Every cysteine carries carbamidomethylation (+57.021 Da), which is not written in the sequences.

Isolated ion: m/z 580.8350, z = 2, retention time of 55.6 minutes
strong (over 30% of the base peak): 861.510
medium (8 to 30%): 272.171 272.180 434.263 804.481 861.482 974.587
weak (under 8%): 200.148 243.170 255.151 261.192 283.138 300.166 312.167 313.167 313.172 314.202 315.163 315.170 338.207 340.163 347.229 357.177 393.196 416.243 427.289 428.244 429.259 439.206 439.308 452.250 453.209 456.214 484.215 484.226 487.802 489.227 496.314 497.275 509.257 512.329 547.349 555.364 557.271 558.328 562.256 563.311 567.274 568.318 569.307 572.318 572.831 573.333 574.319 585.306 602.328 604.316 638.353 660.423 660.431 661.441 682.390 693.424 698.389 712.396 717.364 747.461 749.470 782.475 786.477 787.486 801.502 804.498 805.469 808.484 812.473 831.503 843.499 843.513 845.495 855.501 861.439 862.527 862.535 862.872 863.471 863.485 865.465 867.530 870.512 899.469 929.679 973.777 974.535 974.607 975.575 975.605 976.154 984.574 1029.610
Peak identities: [(347.23, "y3 +SLK"), (434.26, "y4 +S"), (547.35, "y5 +L"), (660.43, "y6 +I"), (747.46, "y7 +S"), (804.48, "y8 +G"), (861.51, "y9 +G"), (974.59, "y10 +I"), (487.80, "y10++"), (300.17, "b2 +WI"), (243.17, "y2-NH3"), (416.24, "y4-H2O"), (786.48, "y8-H2O"), (843.50, "y9-H2O"), (272.18, "a2"), (572.32, "parent-NH3++")]
Putative peptide: WIGGSILSSLK, 99%
Share of listed intensity explained: 46%
Cleavages seen: 8 of 10
Protein's organism: Candidatus Lokiarchaeum
Observed mass: 1159.655 Da
Peptide ends: one end was not made by the enzyme
Order not fixed by the main ion series: S9-K11

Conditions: The sample was taken from Candidatus Lokiarchaeum ossiferum. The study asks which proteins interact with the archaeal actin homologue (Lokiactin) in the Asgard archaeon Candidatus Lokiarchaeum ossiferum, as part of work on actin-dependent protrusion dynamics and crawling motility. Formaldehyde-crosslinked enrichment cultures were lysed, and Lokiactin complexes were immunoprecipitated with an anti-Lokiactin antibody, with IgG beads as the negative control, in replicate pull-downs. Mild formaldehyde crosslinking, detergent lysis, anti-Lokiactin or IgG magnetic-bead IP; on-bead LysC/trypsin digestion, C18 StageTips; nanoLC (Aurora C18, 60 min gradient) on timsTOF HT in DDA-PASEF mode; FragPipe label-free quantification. The proteins were cleaved with trypsin. Measured on timsTOF HT.